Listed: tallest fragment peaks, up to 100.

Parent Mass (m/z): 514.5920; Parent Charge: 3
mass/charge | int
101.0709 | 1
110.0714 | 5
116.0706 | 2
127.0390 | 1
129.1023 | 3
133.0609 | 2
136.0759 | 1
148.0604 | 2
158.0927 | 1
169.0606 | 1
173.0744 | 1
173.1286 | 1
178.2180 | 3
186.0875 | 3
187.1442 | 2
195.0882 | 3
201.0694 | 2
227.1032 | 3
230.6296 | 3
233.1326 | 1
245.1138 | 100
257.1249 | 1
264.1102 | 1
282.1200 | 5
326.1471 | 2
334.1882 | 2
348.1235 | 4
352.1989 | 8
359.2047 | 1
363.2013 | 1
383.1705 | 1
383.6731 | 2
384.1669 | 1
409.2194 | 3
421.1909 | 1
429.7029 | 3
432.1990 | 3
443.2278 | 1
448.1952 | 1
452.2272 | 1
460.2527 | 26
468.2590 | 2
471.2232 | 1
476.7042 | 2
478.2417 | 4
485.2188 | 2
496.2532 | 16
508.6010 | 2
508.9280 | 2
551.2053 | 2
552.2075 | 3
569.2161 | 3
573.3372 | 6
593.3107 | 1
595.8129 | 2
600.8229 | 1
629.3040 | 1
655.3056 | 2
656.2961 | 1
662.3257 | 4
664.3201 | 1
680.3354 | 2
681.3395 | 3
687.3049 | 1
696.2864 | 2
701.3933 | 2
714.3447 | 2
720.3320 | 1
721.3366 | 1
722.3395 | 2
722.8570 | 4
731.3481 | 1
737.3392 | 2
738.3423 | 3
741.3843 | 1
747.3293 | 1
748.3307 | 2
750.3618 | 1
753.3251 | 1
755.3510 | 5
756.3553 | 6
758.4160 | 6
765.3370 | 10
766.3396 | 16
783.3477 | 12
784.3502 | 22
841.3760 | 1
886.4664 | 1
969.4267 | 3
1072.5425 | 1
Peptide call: PDEKDAQGQLPSRT, very high
Mods: none; Formula: C63H104N20O25; Monoisotopic mass: 1540.7481 Da; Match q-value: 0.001; Protein: Peroxiredoxin (LOC123425099, A0A8I6WHE5); Taxon: Hordeum vulgare; Precursor neutral mass: 1540.754 Da; Order taken from the database: D2-E3, D5-A6, S12-T14
Explained peaks: immonium Q at 101.0709, b4-NH3^2+ at 227.1032, y4^2+ at 230.6296, internal AQG at 257.1249, y3 at 363.2013, b7-H2O^2+ at 383.6731, b7-NH3^2+ at 384.1669, b8^2+ at 421.1909, y4-NH3 at 443.2278, y4 at 460.2527, b9-NH3^2+ at 476.7042, b9^2+ at 485.2188, y5 at 573.3372, y11^2+ at 600.8229, b6 at 656.2961, y6 at 701.3933, y13-NH3^2+ at 714.3447, y13^2+ at 722.8570, y7-NH3 at 741.3843, a7 at 756.3553, y7 at 758.4160, b7-H2O at 766.3396, b7 at 784.3502, b8 at 841.3760, y8 at 886.4664, b9 at 969.4267, y10 at 1072.5425

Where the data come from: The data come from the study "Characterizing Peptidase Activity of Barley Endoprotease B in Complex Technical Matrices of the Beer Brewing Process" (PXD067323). The study covers Hordeum vulgare subsp. vulgare and Komagataella phaffii. These peptides were analyzed without prior protease digestion. Fragment spectra were generated by HCD and measured on Orbitrap Fusion Lumos.